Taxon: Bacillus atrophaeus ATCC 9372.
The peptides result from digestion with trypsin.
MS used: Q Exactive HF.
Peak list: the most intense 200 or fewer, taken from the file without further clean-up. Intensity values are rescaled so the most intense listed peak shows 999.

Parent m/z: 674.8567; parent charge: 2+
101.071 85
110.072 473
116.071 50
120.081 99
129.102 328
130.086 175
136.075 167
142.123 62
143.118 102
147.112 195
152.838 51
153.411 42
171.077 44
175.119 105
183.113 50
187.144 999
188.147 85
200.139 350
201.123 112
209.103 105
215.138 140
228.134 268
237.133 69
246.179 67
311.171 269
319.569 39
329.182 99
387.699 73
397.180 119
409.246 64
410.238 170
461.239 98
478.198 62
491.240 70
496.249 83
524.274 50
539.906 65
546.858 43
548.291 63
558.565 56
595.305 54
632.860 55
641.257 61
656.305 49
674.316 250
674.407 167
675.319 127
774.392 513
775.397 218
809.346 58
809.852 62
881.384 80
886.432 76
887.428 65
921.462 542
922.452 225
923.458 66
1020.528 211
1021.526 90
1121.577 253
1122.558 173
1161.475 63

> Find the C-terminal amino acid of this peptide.
It is arginine (R).

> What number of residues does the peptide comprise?
11 residues.

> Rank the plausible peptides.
{"NLTVFPENMKR": "firm, 99%"}

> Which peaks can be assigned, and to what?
[(921.462, "y7+"), (774.392, "y6+"), (200.139, "a2+"), (311.171, "b3-H2O+"), (228.134, "b2+"), (1121.577, "y9+"), (775.397, "y6+ iso1"), (1020.528, "y8+"), (410.238, "b4-H2O+"), (175.119, "y1+"), (120.081, "imm. F"), (329.182, "b3+"), (461.239, "y7++"), (1021.526, "y8+ iso1"), (387.699, "y6++"), (548.291, "y4+")]

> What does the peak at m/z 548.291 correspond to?
Peak m/z 548.291 -> y4+: the last 4 residues (NMKR), charge 1+.

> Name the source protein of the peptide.
Adenylosuccinate lyase (BATR1942_00745, A0ABM5LTJ1), residues 333 to 343.